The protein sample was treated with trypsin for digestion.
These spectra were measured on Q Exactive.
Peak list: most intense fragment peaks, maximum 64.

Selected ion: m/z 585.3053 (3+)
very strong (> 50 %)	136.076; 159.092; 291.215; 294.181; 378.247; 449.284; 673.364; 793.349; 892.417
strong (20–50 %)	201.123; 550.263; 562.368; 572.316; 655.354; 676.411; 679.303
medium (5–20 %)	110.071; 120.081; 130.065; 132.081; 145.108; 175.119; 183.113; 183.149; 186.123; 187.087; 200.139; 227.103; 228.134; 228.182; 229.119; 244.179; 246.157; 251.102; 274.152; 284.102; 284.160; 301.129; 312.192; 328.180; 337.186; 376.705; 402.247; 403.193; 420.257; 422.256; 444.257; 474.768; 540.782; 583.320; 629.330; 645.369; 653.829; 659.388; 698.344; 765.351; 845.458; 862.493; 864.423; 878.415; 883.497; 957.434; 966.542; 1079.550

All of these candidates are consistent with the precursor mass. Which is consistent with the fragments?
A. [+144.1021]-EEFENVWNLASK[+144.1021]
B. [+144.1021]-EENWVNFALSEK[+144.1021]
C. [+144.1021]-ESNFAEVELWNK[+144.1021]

A, sequence [+144.1021]-EEFENVWNLASK[+144.1021].

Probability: 0.99
Peak identities: 291.215 -> y1+ +K[+144.1021] | 378.247 -> y2+ +S | 449.284 -> y3+ +A | 562.368 -> y4+ +L | 676.411 -> y5+ +N | 862.493 -> y6+ +W | 274.152 -> b1+ +[+144.1021]-E | 403.193 -> b2+ +E | 550.263 -> b3+ +F | 679.303 -> b4+ +E | 793.349 -> b5+ +N | 892.417 -> b6+ +V | 659.388 -> y5-NH3+ | 845.458 -> y6-NH3+ | 246.157 -> a1+ | 765.351 -> a5+ | 864.423 -> a6+ | 200.139 -> internal NL-CO | 228.134 -> internal NL | 301.129 -> internal WN | 120.081 -> imm. F | 159.092 -> imm. W | 145.108 -> intact tag